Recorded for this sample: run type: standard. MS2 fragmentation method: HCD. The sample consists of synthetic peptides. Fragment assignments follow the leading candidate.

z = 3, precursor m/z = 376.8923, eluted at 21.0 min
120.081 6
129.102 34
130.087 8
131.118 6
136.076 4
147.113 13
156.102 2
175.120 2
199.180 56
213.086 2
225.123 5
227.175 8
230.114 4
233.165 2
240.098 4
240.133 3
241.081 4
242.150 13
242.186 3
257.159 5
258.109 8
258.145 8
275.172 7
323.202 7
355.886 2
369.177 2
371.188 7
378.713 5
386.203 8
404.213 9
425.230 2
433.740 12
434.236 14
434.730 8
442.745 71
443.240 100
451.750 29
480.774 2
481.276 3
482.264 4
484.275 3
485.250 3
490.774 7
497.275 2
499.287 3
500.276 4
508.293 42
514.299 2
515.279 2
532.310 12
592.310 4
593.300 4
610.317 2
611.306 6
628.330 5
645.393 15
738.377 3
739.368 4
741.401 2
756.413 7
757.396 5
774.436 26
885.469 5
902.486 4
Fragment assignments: y1-H2O (129.102), y1-NH3 (130.087), y1 (147.113), a2 (199.180), b2 (227.175), internal QE-CO (230.114), internal QE-H2O (240.098), internal IQ (242.150), internal LK (242.186), y2-H2O (257.159), internal QE (258.109), y2-NH3 (258.145), y2 (275.172), y5++ (323.202), y6-H2O++ (378.713), y3-H2O (386.203), y3 (404.213), y7-H2O++ (442.745), y7-NH3++ (443.240), y7++ (451.750), b4 (484.275), y8-H2O++ (499.287), y8++ (508.293), y4-H2O (514.299), y4-NH3 (515.279), y4 (532.310), y5 (645.393), y6 (774.436), y7-NH3 (885.469), y7 (902.486)
Putative peptide: LIQELKEQK
How sure: 99%
Mods: none | Calculated mass: 1127.6550 Da | Precursor error: +0.0 ppm | Cleavages seen: 8 of 8 | Order not shown by the fragments: none